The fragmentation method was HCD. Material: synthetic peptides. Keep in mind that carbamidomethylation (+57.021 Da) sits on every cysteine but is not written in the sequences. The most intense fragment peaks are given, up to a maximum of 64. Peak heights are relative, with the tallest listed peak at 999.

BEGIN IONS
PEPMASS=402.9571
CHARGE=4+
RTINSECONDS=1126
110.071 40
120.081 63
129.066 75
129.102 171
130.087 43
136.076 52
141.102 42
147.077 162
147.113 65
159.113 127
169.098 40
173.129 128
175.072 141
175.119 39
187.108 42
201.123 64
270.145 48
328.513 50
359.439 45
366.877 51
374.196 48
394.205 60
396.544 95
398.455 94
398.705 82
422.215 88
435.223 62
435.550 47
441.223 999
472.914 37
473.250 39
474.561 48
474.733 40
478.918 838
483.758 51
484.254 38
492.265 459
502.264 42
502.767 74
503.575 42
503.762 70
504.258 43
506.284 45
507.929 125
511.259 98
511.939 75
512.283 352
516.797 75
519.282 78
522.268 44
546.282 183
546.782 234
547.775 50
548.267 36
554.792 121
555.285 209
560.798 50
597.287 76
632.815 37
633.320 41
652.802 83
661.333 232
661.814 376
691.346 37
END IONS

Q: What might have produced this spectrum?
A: SSLGGSHPCPQLGRR
How sure: 0.98
Not ruled out: none found

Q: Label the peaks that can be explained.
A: 175.119 is y1 +R; 130.087 is y3 3+ +GR; 492.265 is y8 2+; 328.513 is y8 3+; 560.798 is y9 2+ +H; 374.196 is y9 3+; 632.815 is y11 2+ +GS; 422.215 is y11 3+; 661.333 is y12 2+ +G; 441.223 is y12 3+; 478.918 is y13 3+ +L; 359.439 is y13 4+; 507.929 is y14 3+ +S; 175.072 is b2 +SS; 435.223 is y7-NH3 2+; 483.758 is y8-NH3 2+; 270.145 is b3-H2O; 147.077 is a2; 398.455 is parent-H2O 4+; 398.705 is parent-NH3 4+; 173.129 is internal SL-CO; 201.123 is internal SL; 110.071 is imm H; 633.320 is y11 2+ 13C